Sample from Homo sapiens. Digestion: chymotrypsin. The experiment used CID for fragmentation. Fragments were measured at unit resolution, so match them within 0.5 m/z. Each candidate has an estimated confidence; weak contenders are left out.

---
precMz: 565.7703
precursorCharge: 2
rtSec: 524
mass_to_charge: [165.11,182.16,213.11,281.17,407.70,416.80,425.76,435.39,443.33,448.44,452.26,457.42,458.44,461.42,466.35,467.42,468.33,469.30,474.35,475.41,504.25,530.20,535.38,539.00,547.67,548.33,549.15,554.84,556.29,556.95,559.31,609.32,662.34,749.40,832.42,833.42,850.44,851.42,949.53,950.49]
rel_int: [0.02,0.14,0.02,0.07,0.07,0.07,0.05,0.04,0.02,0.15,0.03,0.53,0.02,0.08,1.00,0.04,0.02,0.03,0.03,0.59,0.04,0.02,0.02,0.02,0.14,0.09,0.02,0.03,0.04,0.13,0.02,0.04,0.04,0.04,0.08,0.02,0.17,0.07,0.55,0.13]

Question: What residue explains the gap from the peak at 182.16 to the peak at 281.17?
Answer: A difference of 99.01 is observed; it matches valine (V), residue mass 99.07.

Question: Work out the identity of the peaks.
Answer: y1 +Y 182.16, y2 +V 281.17, y4 +ST 469.30, b4 474.35, b6 +ST 662.34, b7 +S 749.40, b8 +T 850.44, b9 +V 949.53, b9++ 475.41, y1-NH3 165.11, y4-NH3 452.26, b8-H2O 832.42, b9-H2O++ 466.35, parent-H2O++ 556.95, b8 M+1 851.42, b9 M+1 950.49

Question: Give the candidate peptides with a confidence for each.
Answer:
* TRDTSTSTVY	secure

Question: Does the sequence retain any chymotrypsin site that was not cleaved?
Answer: No missed cleavages.

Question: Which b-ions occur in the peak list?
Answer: b4, b6, b7, b8 and b9.

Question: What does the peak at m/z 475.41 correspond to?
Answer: The peak at m/z 475.41 is assigned to b9++, which represents the first 9 residues (TRDTSTSTV), charge 2+.